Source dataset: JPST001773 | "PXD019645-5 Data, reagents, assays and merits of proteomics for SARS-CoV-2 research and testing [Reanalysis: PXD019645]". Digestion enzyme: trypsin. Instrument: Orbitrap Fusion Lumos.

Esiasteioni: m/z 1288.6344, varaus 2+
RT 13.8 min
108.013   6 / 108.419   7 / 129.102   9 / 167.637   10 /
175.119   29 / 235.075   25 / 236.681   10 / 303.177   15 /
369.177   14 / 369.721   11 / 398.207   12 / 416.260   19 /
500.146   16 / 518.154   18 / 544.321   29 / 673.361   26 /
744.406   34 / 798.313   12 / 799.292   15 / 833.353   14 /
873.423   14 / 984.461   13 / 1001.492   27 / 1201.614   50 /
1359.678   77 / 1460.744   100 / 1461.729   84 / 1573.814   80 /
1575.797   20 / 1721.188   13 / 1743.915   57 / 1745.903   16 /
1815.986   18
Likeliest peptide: NGESM[Oxidation]LNAGLITASSLQEAEQLQR (confidence 0.99)
Modified residues: oxidation on M5
Monoisotopic mass: 2575.2548 Da
Mass error: -0.2 ppm
Explained intensity: 68%
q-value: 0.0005
Observed mass: 2575.254 Da
Peak assignments:
108.013   6 [?] / 108.419   7 [?] / 129.102   9 [?] / 167.637   10 [?] /
175.119   29 [y1] / 235.075   25 [internal SM[Oxidation]] / 236.681   10 [?] / 303.177   15 [y2] /
369.177   14 [?] / 369.721   11 [?] / 398.207   12 [?] / 416.260   19 [y3] /
500.146   16 [?] / 518.154   18 [b5-NH3] / 544.321   29 [y4] / 673.361   26 [y5] /
744.406   34 [y6] / 798.313   12 [?] / 799.292   15 [?] / 833.353   14 [b8] /
873.423   14 [?] / 984.461   13 [y8-NH3] / 1001.492   27 [y8] / 1201.614   50 [y10] /
1359.678   77 [y12] / 1460.744   100 [y13] / 1461.729   84 [?] / 1573.814   80 [y14] /
1575.797   20 [?] / 1721.188   13 [?] / 1743.915   57 [y16] / 1745.903   16 [?] /
1815.986   18 [?]